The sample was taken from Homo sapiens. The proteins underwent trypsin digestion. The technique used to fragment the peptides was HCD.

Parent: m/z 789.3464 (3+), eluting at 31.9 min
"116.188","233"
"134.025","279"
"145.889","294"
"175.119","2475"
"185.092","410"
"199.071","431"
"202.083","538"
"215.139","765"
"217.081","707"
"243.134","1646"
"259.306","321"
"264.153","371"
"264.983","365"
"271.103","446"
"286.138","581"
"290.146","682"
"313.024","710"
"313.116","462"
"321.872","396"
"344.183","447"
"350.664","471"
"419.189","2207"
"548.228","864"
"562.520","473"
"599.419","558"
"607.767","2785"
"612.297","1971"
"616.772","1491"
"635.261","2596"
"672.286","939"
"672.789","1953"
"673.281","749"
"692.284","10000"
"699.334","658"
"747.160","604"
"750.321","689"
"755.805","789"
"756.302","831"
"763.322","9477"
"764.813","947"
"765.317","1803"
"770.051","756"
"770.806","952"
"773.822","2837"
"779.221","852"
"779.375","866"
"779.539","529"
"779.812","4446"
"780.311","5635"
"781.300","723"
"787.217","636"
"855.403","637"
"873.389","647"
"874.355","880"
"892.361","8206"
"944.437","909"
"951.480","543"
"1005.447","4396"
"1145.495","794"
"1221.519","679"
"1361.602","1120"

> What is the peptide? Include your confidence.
{"SPTPSAASSSASNSELEAGSEEDR": "secure, 99%"}

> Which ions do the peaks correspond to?
y1	175.119
b2	185.092
internal-SE-H2O	199.071
internal-SN	202.083
internal-EL-CO	215.139
internal-SE	217.081
internal-EL	243.134
b3	286.138
y2	290.146
y3	419.189
y4	548.228
b7	612.297
y5	635.261
y6	692.284
b8	699.334
y7	763.322
b10	873.389
y8-H2O	874.355
y8	892.361
b11	944.437
y9	1005.447
b13	1145.495
y11	1221.519
b15	1361.602

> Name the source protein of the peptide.
Protein phosphatase Slingshot homolog 1 (SSH1, Q8WYL5), residues 9 to 32.

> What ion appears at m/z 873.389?
Peak m/z 873.389 -> b10: the first 10 residues (SPTPSAASSS), charge 1+.

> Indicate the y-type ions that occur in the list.
y1, y2, y3, y4, y5, y6, y7, y8, y9 and y11.

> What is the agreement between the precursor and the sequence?
From the calculated m/z, 789.3457, an error of +0.9 ppm follows.